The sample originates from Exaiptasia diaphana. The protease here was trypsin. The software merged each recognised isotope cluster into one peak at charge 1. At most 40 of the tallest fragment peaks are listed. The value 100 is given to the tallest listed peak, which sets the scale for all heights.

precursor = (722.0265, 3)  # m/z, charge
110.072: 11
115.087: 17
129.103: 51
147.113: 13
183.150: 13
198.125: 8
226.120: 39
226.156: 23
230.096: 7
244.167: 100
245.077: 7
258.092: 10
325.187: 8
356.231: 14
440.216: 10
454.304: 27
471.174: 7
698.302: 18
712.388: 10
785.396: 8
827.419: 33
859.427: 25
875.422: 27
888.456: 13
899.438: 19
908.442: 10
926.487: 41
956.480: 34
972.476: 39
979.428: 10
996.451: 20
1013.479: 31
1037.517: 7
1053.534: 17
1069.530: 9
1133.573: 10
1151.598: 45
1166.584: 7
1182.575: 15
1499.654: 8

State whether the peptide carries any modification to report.
Modifications to report: none.

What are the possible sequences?
KQVNNSNNNPQVDEEPIPK [0.99]

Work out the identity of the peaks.
ion	m/z
y1-18	129.103
y1	147.113
internal PQ-28	198.125
internal PQ	226.120
y2-18	226.156
y2	244.167
internal DE	245.077
internal PQV	325.187
b3	356.231
internal PQVD	440.216
y4	454.304
internal DEEP	471.174
internal PQVDEE	698.302
y6	712.388
b7	785.396
y7	827.419
b8	899.438
y8	926.487
b9-17	996.451
b9	1013.479
y9-17	1037.517
y10	1151.598